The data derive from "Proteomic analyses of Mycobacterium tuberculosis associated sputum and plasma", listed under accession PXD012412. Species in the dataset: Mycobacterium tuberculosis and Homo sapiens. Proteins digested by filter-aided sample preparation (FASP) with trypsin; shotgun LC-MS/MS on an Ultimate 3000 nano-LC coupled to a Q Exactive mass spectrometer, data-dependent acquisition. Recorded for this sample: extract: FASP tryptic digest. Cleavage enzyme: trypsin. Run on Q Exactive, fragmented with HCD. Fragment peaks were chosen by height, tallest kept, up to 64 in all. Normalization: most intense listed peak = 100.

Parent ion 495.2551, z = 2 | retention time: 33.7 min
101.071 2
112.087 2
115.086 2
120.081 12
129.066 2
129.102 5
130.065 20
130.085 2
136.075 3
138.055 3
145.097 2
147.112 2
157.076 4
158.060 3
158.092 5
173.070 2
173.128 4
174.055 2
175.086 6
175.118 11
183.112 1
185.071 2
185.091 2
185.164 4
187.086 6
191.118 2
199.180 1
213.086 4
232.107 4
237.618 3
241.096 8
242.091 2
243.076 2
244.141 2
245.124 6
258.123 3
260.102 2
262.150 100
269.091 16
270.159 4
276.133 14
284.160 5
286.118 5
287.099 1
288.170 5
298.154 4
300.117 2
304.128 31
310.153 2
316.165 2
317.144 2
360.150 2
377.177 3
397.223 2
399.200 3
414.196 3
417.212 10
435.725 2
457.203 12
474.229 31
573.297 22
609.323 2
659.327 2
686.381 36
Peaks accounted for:
ion	m/z
y1 +R	175.118
y2 +S	262.150
y3 +D	377.177
y4 +P	474.229
y4^2	237.618
y5 +V	573.297
y6 +L	686.381
b2 +TW(+15.99)	304.128
b3 +L	417.212
y1-NH3	158.092
y2-H2O	244.141
y2-NH3	245.124
y3-NH3	360.150
y4-NH3	457.203
y7-H2O^2	435.725
b2-H2O	286.118
b3-H2O	399.200
a2	276.133
internal PD-CO	185.091
internal PD	213.086
internal W(+15.99)L-CO	288.170
internal PDS	300.117
internal W(+15.99)L	316.165
imm(R-NH3)	112.087
Potential peptides: {"TW(+15.99)LVPDSR": "75%", "something unlisted": "25%"}
Neutral mass: 988.496 Da